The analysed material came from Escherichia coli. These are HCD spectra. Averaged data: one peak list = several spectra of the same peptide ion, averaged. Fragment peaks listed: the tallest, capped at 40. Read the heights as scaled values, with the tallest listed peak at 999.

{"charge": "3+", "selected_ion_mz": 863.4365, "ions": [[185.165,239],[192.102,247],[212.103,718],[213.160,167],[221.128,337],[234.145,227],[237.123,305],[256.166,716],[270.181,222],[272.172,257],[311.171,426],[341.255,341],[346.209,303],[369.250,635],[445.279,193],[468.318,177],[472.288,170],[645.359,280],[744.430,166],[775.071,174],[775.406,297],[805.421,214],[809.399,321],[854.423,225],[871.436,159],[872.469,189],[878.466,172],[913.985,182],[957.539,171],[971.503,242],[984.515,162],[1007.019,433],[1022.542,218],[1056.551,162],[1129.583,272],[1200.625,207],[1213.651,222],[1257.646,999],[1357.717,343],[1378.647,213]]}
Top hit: YTPNVADATEAQIQQATK[+71.0371]DSIPR (0.60); another sequence or form (0.40)
Identified fragments:
237.123	a2+
272.172	y2+
472.288	y4+
775.406	y21+++